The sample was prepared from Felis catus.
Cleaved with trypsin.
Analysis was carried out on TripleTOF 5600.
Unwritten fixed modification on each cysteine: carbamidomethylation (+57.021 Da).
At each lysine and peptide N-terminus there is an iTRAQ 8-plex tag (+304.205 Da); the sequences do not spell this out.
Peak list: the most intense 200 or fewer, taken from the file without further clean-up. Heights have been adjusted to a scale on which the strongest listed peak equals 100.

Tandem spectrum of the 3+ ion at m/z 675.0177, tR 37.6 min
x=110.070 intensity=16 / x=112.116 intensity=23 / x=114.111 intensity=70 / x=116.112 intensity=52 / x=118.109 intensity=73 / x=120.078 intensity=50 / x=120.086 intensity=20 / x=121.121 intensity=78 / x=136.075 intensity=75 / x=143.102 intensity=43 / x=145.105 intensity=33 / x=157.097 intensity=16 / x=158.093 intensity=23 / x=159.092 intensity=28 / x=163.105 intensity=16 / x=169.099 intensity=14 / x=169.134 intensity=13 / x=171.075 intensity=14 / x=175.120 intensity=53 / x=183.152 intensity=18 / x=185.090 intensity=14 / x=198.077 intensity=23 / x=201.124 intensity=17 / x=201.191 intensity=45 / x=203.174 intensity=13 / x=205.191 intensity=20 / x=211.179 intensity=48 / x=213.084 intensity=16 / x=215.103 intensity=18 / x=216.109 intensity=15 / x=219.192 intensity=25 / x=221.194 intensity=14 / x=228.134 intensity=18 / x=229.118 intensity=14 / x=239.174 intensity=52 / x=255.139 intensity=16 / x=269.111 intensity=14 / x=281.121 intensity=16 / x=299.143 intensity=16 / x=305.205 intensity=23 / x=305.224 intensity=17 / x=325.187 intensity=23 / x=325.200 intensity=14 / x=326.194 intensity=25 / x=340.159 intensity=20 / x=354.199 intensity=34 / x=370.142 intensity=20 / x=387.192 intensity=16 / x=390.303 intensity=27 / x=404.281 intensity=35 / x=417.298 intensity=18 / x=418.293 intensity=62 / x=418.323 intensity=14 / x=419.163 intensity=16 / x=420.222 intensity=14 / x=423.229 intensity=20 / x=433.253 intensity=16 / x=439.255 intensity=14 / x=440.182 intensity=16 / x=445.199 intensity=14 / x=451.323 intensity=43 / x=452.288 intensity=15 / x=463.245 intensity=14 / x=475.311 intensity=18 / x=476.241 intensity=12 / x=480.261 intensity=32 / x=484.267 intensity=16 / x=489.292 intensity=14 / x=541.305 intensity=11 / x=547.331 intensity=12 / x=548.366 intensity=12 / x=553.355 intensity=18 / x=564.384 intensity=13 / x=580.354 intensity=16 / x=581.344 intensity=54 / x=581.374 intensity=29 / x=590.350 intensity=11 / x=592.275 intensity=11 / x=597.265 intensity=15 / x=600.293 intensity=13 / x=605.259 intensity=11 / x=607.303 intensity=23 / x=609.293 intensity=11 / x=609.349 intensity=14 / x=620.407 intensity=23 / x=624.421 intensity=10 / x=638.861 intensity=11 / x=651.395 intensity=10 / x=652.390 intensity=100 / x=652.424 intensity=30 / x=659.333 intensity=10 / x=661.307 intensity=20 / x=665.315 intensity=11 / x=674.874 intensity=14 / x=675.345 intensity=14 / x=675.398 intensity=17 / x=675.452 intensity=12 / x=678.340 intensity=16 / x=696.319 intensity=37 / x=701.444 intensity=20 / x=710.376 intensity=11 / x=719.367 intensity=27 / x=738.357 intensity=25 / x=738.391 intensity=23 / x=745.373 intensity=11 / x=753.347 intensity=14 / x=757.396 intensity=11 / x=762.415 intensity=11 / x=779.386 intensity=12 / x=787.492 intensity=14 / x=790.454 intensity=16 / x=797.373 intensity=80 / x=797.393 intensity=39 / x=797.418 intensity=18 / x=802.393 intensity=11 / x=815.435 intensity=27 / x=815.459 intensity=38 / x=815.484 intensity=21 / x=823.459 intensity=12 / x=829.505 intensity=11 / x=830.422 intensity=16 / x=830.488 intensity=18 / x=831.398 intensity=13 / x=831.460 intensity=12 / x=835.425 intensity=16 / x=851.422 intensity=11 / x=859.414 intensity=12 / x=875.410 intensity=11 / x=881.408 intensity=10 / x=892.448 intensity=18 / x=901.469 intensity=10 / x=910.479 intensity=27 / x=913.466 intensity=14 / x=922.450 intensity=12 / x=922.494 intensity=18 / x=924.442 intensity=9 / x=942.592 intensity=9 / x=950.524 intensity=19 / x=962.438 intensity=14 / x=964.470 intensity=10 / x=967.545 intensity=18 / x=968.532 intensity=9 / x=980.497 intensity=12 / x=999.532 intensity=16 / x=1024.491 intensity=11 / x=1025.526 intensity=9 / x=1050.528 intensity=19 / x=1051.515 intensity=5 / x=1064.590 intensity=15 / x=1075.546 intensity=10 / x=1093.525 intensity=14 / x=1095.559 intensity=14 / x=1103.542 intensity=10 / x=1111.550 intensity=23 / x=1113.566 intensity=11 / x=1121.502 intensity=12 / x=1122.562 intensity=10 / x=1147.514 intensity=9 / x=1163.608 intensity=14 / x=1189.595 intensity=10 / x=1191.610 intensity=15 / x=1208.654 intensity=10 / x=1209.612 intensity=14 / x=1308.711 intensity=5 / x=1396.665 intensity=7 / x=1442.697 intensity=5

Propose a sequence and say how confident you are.
IYAYPSNITSETGFR
ID confidence: 0.99
Other candidates: nothing close

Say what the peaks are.
tag reporter: 114.111
tag reporter: 116.112
tag reporter: 118.109
tag reporter: 121.121
Imm-Y: 136.075
y1-NH3: 158.093
y1: 175.120
y6-NH3²⁺: 340.159
a1: 390.303
b1: 418.293
y4: 480.261
a2: 553.355
y5-NH3: 592.275
PSNITS internal: 600.293
y5: 609.293
b3: 652.390
y6: 696.319
y7: 797.373
b4: 815.459
y8-H2O: 892.448
y8: 910.479
b6: 999.532
y9: 1024.491
y10-H2O: 1093.525
b7-H2O: 1095.559
y10: 1111.550
b7: 1113.566
b8-H2O: 1208.654
y13: 1442.697

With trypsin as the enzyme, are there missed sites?
There are none.

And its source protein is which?
Transmembrane protein 192 (TMEM192, A0ABI7X4A6), residues 212 to 226.

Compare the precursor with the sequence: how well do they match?
The theoretical m/z is 675.0194, which gives an error of -2.6 ppm.

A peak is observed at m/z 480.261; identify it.
m/z 480.261: y4, the last 4 residues (TGFR), charge 1+.